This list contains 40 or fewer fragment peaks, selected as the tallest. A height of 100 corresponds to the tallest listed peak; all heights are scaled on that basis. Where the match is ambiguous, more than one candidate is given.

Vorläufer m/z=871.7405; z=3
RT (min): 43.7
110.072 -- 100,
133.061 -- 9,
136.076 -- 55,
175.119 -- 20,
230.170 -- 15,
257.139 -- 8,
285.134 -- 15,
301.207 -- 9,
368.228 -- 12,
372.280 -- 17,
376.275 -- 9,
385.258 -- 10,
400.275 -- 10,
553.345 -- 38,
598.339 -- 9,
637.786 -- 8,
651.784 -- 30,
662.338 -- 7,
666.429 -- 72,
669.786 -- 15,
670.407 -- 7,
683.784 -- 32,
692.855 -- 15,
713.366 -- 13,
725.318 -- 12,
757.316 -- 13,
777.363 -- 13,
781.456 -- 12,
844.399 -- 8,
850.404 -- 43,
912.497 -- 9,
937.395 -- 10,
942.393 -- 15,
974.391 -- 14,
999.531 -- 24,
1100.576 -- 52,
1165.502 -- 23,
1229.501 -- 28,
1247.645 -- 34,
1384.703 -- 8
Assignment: (+229.16)-AVM(+15.99)DDC(+57.02)YEHFTSMDLPAPLR
How sure: confident, 99%
Runners-up: none in contention
Calculated mass: 2612.1912 Da; Explained intensity: 87%; Cleavages seen: 15 of 19; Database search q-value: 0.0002; From protein: Dissimilatory-type sulfite reductase subunit beta (dsrB, A0A6P1ZKV4); Species: Oceanidesulfovibrio marinus
Fragment annotation: imm. H 110.072 | imm. Y 136.076 | y1 175.119 | tag ion 230.170 | internal-HF-CO 257.139 | internal-HF 285.134 | b1 301.207 | y3-NH3 368.228 | a2 372.280 | y3 385.258 | b2 400.275 | y5 553.345 | b4-CH4SO 598.339 | b4 662.338 | y6 666.429 | b9^2 683.784 | y12^2 692.855 | b5-CH4SO 713.366 | b10^2 757.316 | b5 777.363 | y7 781.456 | parent-CH4SO^3 850.404 | y8 912.497 | b6 937.395 | b14^2 974.391 | y9 999.531 | y10 1100.576 | b8-CH4SO 1165.502 | b8 1229.501 | y11 1247.645 | y12 1384.703

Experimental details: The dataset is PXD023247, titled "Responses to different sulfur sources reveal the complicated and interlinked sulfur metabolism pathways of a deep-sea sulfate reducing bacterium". Organism of origin: Oceanidesulfovibrio marinus. Experimental condition: run type: fraction series; strain: CS1; material: cells. Proteolysis was carried out with trypsin. Fragmentation: HCD; instrument: Q Exactive Plus.